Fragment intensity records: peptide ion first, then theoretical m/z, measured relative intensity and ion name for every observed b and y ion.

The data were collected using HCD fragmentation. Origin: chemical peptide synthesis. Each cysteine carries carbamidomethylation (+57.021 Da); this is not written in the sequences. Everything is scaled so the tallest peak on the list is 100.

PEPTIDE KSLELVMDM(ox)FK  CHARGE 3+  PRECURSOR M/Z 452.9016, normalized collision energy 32
147.113 23 y1
216.134 5 b2
294.181 27 y2
329.218 13 b3
344.146 5 y5++
441.217 22 y3
458.261 45 b4
556.244 60 y4
571.345 99 b5
670.413 19 b6
687.284 100 y5
786.352 12 y6
899.437 2 y7

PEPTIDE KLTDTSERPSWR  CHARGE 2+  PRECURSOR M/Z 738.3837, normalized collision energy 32
175.119 35 y1
242.186 6 b2
343.234 4 b3
458.261 15 b4
509.757 100 y8++
545.283 35 y4
567.270 6 y9++
617.794 14 y10++
674.336 20 y11++
701.384 10 y5
775.383 12 b7
931.484 16 b8
1018.506 8 y8
1133.533 5 y9
1301.648 13 b11

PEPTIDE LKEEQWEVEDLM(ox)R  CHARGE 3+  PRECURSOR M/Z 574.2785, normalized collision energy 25
175.119 7 y1
218.123 2 y3++
242.186 11 b2
275.636 3 y4++
314.669 1 b5++
322.154 10 y2
340.158 6 y5++
371.229 3 b3
389.692 24 y6++
407.708 15 b6++
435.238 16 y3
454.213 2 y7++
472.230 40 b7++
500.271 5 b4
521.764 11 b8++
547.253 8 y8++
550.265 57 y4
586.285 4 b9++
628.330 19 b5
643.799 3 b10++
675.803 1 y10++
679.308 100 y5
700.341 1 b11++
740.325 1 y11++
773.858 1 b12++
778.376 69 y6
804.372 5 y12++
814.409 23 b6
907.419 14 y7
943.452 40 b7
1042.520 10 b8
1093.498 2 y8
1171.563 1 b9
1286.590 1 b10